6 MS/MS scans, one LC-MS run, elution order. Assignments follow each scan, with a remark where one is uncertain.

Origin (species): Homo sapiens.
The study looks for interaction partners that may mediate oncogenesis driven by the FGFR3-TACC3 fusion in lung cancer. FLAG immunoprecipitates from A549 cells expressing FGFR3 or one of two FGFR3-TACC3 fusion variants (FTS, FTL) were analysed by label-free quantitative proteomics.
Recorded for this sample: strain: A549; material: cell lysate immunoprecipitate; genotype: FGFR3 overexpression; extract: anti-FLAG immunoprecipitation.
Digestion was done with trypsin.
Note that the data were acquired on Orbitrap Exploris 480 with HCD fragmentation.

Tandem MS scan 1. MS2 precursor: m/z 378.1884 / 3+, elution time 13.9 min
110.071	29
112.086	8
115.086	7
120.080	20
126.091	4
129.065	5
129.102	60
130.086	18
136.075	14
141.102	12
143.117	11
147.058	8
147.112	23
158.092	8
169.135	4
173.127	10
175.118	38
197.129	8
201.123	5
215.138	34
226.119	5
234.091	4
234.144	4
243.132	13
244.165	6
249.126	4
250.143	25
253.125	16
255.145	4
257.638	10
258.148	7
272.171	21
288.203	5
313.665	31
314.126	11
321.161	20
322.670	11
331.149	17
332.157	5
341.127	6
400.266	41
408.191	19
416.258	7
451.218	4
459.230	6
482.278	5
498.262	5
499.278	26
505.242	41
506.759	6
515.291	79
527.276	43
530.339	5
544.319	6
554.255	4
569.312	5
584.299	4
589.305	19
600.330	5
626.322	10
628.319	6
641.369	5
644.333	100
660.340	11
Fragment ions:
147.112 y1
321.161 y2
408.191 y3
505.242 y4
253.125 y4++
331.149 b2
527.276 b4
628.319 b5
129.102 y1-H2O
130.086 y1-NH3
314.126 b2-NH3
147.058 a1
499.278 a4
600.330 a5
112.086 imm(R-NH3)
Peptide candidates: {"C[+71.0371]RPVTPSC[+71.0371]K": "90%"}
Taxon: Homo sapiens
Neutral mass: 1131.543 Da

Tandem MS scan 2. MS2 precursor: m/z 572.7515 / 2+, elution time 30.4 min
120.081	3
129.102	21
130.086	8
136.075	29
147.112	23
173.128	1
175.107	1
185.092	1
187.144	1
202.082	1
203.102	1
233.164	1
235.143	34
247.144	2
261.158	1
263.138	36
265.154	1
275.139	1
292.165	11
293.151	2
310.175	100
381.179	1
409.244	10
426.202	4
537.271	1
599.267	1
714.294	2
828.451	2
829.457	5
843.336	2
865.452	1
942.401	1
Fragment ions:
147.112 y1
599.267 y4
714.294 y5
843.336 y6
942.401 y7
203.102 b2
129.102 y1-H2O
130.086 y1-NH3
185.092 b2-H2O
175.107 a2
120.081 imm(F)
Peptide candidates: {"TTVEDFC[+71.0371]MK": "90%"}
Taxon: Homo sapiens
Neutral mass: 1143.488 Da

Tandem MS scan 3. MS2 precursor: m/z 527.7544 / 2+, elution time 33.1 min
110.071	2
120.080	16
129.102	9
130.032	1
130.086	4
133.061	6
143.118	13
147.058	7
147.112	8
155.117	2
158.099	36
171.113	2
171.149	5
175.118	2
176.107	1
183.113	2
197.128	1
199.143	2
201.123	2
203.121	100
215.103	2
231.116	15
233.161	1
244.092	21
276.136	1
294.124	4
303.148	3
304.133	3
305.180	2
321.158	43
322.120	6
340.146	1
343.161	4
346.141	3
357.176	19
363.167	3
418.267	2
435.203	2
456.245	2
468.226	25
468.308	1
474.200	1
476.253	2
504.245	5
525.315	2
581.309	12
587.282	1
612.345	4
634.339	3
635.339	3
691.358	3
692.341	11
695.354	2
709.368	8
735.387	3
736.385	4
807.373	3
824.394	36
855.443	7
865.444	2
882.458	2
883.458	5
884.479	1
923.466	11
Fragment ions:
147.112 y1
321.158 y2
468.226 y3
581.309 y4
709.368 y5
824.394 y6
923.466 y7
231.116 b2
346.141 b3
474.200 b4
587.282 b5
129.102 y1-H2O
130.086 y1-NH3
303.148 y2-H2O
304.133 y2-NH3
692.341 y5-NH3
807.373 y6-NH3
203.121 a2
215.103 VD internal
244.092 DQ internal
294.124 FC[+71.0371]-CO internal
322.120 FC[+71.0371] internal
343.161 VDQ internal
357.176 DQL internal
435.203 LFC[+71.0371] internal
456.245 VDQL internal
504.245 DQLF internal
120.080 imm(F)
Peptide candidates: {"MVDQLFC[+71.0371]K": "90%"}
Taxon: Homo sapiens
Neutral mass: 1053.494 Da

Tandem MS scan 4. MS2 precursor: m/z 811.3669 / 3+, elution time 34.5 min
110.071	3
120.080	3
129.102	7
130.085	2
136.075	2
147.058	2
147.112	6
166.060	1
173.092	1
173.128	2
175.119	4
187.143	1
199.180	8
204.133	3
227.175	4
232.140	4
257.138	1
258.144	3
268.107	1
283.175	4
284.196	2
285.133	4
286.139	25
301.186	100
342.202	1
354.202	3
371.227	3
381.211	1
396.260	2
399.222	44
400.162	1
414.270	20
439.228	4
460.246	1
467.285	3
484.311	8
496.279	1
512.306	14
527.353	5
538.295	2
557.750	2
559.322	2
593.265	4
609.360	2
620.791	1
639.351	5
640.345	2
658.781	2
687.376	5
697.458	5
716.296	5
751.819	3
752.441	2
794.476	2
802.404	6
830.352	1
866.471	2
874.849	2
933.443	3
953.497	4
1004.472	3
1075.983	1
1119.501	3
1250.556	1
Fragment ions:
175.119 y1
439.228 y3
538.295 y4
639.351 y5
752.441 y6
866.471 y7
953.497 y8
227.175 b2
199.180 a2
136.075 imm(Y)
Peptide candidates: {"LIEAEDNMNC[+71.0371]QM[+15.9949]SNITVTYR": "70%", "LIEAEDNM[+15.9949]NC[+71.0371]QMSNITVTYR": "20%"}
Taxon: Homo sapiens
Neutral mass: 2431.079 Da
Likely interfering peptide: FHDKRDAEDAMDAMDGAVLDGR, 3+, precursor 812.36. Ions: y2 232.140, b2 285.133, b3 400.162, y5 559.322, y7 687.376, y8 802.404, y9 933.443, y11 1119.501, y12 1250.556

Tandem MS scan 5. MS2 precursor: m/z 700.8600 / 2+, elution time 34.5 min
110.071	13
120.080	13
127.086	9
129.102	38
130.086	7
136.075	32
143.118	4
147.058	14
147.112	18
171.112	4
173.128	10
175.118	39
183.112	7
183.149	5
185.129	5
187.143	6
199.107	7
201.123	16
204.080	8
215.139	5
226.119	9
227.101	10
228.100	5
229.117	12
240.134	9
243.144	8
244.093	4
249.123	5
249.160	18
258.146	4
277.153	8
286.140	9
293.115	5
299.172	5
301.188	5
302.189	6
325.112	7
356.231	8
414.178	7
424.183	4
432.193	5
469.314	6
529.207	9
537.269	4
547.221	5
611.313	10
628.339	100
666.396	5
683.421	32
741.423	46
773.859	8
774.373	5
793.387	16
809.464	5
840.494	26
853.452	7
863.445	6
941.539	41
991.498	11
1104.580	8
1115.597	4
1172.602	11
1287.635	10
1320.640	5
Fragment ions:
175.118 y1
628.339 y5
741.423 y6
840.494 y7
941.539 y8
1115.597 y9
1172.602 y10
1287.635 y11
229.117 b2
286.140 b3
611.313 y5-NH3
201.123 a2
258.146 a3
244.093 NE internal
432.193 GC[+71.0371]TV internal
Peptide candidates: {"IDGC[+71.0371]TVIPLNER": "90%"}
Taxon: Homo sapiens
Neutral mass: 1399.705 Da

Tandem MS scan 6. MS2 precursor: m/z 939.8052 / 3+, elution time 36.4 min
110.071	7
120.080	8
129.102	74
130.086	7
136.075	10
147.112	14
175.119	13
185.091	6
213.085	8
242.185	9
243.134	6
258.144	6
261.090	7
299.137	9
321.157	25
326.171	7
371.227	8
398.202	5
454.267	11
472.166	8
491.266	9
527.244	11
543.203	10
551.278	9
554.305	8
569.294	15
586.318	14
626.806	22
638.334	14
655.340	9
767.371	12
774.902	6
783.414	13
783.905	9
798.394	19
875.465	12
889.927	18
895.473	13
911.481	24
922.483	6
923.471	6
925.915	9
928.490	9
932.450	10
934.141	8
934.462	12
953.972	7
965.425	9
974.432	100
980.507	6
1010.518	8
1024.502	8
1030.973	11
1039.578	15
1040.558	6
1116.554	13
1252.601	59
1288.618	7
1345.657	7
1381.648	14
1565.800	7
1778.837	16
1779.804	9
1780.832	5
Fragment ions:
147.112 y1
321.157 y2
491.266 y4
638.334 y5
767.371 y6
895.473 y7
1024.502 y8
1252.601 y10
626.806 y10++
1381.648 y11
1778.837 y15
889.927 y15++
953.972 y16++
1010.518 y17++
1116.554 y19++
1288.618 y22++
242.185 b2
371.227 b3
586.318 b5
798.394 b7
911.481 b8
1039.578 b9
1565.800 b14
783.414 b14++
129.102 y1-H2O
130.086 y1-NH3
454.267 b4-H2O
569.294 b5-NH3
774.902 b14-NH3++
934.141 prec-NH3+++
185.091 PS internal
213.085 PD internal
243.134 LE internal
258.144 EK internal
261.090 ME internal
326.171 PDI internal
398.202 PSNV internal
527.244 PSNVE internal
120.080 imm(F)
Peptide candidates: {"KLETNPDIKPSNVEPMEKEFGLC[+71.0371]K": "90%"}
Taxon: Homo sapiens
Neutral mass: 2816.394 Da